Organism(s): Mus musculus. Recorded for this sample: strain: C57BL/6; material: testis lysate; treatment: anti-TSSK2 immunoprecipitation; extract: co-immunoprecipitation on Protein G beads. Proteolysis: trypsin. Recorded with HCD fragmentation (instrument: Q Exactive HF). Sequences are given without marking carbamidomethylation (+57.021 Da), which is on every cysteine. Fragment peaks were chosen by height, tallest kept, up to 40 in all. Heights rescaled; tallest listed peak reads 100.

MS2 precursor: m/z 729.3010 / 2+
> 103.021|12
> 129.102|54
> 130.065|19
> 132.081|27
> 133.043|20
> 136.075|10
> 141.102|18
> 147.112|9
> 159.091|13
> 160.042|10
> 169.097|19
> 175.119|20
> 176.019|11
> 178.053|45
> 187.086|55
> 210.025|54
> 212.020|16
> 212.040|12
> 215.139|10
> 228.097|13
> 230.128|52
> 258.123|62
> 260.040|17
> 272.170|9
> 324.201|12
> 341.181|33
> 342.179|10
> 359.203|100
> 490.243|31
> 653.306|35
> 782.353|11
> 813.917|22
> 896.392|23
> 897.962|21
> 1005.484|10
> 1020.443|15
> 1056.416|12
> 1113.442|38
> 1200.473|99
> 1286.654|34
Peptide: AWSGCNEYMPSR - 99%
Mass error: +0.7 ppm
Share of listed intensity explained: 49%
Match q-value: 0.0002
Species: Mus musculus
Observed mass: 1456.587 Da
Annotation: y3 359.203 | y10 1200.473 | b2 258.123 | a2 230.128 | y9 1113.442 | y5 653.306 | y4 490.243 | y7 896.392 | y1 175.119 | immonium C(cam) 133.043 | immonium W 159.091 | y8 1056.416 | y6 782.353 | y3-17 342.179 | immonium Y 136.075